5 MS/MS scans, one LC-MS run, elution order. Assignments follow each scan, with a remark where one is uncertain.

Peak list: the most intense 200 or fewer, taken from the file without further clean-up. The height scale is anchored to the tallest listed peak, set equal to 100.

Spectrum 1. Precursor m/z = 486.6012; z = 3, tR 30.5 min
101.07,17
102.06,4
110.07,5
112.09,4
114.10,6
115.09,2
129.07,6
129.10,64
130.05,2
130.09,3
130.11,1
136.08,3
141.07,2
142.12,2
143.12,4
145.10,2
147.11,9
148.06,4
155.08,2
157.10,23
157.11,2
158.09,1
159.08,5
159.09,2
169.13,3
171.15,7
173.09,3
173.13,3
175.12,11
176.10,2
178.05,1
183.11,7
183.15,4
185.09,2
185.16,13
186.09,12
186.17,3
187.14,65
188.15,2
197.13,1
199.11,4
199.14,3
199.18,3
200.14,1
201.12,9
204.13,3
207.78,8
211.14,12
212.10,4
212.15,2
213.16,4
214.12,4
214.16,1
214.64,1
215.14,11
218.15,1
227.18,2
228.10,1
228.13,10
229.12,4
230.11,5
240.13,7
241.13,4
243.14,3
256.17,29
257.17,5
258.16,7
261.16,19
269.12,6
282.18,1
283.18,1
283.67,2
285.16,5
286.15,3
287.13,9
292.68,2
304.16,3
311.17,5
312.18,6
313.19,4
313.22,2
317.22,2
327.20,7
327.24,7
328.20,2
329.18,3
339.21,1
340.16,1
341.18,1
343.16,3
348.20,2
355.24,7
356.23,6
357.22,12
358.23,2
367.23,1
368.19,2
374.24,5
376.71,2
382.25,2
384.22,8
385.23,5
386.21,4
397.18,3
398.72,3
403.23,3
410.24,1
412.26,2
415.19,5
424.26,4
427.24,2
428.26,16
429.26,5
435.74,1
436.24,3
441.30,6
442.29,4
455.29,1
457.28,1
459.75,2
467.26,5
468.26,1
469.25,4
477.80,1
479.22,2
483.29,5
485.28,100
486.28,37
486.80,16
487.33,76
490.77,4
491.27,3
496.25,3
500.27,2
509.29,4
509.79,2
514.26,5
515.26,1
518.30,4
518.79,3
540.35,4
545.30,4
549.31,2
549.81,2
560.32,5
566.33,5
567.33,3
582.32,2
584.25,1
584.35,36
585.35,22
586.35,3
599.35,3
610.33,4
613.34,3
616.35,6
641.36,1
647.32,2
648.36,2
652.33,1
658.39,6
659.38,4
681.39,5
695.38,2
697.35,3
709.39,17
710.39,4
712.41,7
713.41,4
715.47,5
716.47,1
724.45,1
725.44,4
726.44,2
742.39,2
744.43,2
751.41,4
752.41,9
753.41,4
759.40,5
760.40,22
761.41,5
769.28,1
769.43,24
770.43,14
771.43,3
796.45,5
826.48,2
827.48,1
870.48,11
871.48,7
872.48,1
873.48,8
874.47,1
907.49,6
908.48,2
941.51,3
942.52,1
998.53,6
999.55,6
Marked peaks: no ion series assigned
Interpretation: no reliable match

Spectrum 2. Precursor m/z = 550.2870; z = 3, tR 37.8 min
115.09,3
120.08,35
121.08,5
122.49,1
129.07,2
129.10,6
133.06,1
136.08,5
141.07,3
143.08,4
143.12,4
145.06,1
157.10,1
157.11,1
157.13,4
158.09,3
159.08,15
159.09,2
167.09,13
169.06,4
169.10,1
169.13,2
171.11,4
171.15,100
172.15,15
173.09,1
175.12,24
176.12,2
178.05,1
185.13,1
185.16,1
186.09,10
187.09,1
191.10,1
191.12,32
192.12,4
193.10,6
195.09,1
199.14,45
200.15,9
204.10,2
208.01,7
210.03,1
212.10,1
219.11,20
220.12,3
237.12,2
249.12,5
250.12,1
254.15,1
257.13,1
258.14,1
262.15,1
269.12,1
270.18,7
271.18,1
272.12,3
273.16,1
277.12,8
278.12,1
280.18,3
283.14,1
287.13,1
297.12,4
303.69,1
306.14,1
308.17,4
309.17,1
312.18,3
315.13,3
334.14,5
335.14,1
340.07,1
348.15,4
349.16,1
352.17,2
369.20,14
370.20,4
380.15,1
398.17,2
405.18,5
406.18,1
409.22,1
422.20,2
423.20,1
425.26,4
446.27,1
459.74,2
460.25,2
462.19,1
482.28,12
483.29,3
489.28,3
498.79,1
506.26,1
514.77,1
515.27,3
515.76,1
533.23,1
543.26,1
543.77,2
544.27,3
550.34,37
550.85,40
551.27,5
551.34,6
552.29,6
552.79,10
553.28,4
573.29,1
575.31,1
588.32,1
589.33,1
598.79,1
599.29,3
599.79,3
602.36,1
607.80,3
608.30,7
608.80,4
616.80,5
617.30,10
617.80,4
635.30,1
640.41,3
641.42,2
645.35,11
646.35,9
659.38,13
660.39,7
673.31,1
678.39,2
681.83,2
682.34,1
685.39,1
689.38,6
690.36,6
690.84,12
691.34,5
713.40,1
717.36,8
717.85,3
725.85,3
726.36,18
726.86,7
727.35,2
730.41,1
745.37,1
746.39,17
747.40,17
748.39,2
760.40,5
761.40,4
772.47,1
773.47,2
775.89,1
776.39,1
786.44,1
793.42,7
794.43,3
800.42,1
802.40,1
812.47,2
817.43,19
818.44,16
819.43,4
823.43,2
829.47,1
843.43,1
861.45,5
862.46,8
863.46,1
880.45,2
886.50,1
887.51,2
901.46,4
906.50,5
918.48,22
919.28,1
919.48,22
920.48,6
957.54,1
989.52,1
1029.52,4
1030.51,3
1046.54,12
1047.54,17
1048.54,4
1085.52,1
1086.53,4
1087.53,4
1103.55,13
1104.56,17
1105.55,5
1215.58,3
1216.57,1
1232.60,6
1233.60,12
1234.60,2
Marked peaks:
y_1	175.12
y_2	369.20
y_3	482.28
y_4	645.35
y_5	746.39
y_6	817.43
y_6^2+	409.22
y_7	918.48
y_7^2+	459.74
y_8	1046.54
y_9	1103.55
y_9^2+	552.29
y_10	1232.60
y_10^2+	616.80
y_12^2+	725.85
b_2	199.14
b_3	270.18
y_1-H2O	157.11
y_1-NH3	158.09
y_2-NH3	352.17
y_7-NH3	901.46
y_8-NH3	1029.52
y_8-H2O^2+	514.77
y_9-NH3	1086.53
y_9-NH3^2+	543.77
y_10-NH3	1215.58
y_10-H2O^2+	607.80
y_11-NH3^2+	681.83
a_2	171.15
int VA-CO	143.12
int VA	171.11
int TA	173.09
int GQ	186.09
int AF-CO	191.12
int AF	219.11
int FE-CO	249.12
int GQT-H2O	269.12
int FE	277.12
int LH(cam)-CO	280.18
int GQT	287.13
int EGQ-H2O	297.12
int LH(cam)	308.17
int EGQ	315.13
int FEG	334.14
int AFE	348.15
int AFEG	405.18
imm F	120.08
imm Y	136.08
imm F isotope	121.08
a_2 isotope	172.15
y_1 isotope	176.12
int GQ isotope	187.09
int AF-CO isotope	192.12
b_2 isotope	200.15
int AF isotope	220.12
int FE-CO isotope	250.12
b_3 isotope	271.18
int FE isotope	278.12
int FEG isotope	335.14
int AFE isotope	349.16
y_2 isotope	370.20
int AFEG isotope	406.18
y_3 isotope	483.29
y_4 isotope	646.35
y_11-NH3^2+ isotope	682.34
y_6 isotope	818.44
y_6 2nd isotope	819.43
y_7 isotope	919.48
y_9-NH3 isotope	1087.53
y_9 isotope	1104.56
Interpretation: VVAFEGQTATYLH(cam)R
Reliability: 75%

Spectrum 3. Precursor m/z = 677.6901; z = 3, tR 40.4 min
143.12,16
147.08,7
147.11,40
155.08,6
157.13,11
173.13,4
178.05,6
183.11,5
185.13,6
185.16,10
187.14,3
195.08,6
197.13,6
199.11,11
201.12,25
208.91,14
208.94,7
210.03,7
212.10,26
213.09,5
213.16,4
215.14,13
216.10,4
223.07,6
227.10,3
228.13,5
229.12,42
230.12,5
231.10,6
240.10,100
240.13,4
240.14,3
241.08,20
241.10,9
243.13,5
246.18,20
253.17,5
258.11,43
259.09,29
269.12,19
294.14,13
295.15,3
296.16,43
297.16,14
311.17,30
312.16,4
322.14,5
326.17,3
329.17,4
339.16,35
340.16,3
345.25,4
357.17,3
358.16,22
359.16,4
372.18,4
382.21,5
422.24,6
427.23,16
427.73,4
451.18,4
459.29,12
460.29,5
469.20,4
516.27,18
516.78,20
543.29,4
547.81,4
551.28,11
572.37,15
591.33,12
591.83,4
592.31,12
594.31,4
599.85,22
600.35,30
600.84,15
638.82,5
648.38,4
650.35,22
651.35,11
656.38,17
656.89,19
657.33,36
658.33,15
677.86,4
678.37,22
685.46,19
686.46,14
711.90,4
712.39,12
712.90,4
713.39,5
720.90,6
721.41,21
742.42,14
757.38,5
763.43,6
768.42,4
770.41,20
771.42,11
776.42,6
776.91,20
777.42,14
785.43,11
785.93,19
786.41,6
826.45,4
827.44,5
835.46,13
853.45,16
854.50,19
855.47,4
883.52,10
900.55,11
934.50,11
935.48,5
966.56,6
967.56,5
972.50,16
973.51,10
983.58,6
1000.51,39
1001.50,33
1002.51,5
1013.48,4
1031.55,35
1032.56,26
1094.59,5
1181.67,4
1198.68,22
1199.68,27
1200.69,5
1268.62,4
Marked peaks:
y_1	147.11
y_3	422.24
y_4	551.28
y_5	650.35
y_6	763.43
y_8	934.50
y_9	1031.55
y_9^2+	516.27
b_4	543.29
b_5	657.33
b_5^2+	329.17
b_6	770.41
b_8	1000.51
b_11	1268.62
b_2-NH3	253.17
b_7-H2O	853.45
b_7-H2O^2+	427.23
a_6	742.42
a_8	972.50
int PGN	269.12
int PGNI	382.21
b_7-H2O^2+ isotope	427.73
y_9^2+ isotope	516.78
y_5 isotope	651.35
b_5 isotope	658.33
b_6 isotope	771.42
a_8 isotope	973.51
Interpretation: IRSE(cam)NLTEPGNIVEFQK
Reliability: 50%
Competing matches: (cam)-IRSENLTEPGNIVEFQK, 20%

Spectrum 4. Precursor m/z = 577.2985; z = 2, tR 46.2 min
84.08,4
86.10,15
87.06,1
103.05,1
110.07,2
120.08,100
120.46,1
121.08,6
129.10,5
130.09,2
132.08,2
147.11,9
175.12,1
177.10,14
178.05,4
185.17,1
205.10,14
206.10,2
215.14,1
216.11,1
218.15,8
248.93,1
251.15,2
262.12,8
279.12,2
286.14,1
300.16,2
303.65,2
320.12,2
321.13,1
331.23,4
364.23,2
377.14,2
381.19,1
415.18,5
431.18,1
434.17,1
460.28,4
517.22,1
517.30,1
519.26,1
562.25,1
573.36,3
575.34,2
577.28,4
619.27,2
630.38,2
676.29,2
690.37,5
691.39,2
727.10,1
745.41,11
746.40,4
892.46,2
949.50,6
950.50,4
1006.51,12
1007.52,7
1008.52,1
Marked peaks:
y_1	147.11
y_2	218.15
y_3	331.23
y_4	460.28
y_5	573.36
y_6	745.41
y_8	949.50
y_9	1006.51
b_2	205.10
b_3	262.12
y_1-H2O	129.10
y_1-NH3	130.09
a_2	177.10
int D(cam)I	286.14
int FD(cam)	320.12
int GFD(cam)	377.14
int D(cam)IE	415.18
int GGFD(cam)	434.17
int FD(cam)IE	562.25
imm K-NH3	84.08
imm L/I	86.10
imm F	120.08
imm F isotope	121.08
b_2 isotope	206.10
y_8 isotope	950.50
y_9 isotope	1007.52
y_9 2nd isotope	1008.52
Interpretation: FGGFD(cam)IEIAK
Reliability: 60%
Competing matches: FGGFDIE(cam)IAK, 15%

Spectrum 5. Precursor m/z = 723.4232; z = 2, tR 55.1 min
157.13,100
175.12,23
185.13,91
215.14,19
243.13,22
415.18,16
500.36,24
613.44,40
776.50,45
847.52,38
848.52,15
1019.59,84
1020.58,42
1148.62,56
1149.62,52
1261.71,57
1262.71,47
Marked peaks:
y_1	175.12
y_4	500.36
y_5	613.44
y_6	776.50
y_7	847.52
y_8	1019.59
y_9	1148.62
y_10	1261.71
b_2	185.13
a_2	157.13
int LE-CO	215.14
int LE	243.13
int LED(cam)	415.18
y_9 isotope	1149.62
y_10 isotope	1262.71
Interpretation: AILED(cam)AYILLVR
Reliability: 75%

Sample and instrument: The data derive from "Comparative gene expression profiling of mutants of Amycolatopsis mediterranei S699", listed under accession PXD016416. This one is from Amycolatopsis mediterranei S699. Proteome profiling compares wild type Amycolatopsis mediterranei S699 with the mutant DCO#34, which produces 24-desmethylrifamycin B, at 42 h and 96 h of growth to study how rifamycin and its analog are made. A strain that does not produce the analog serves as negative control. The peptides come from proteins digested with trypsin. Note that the instrument was Q Exactive.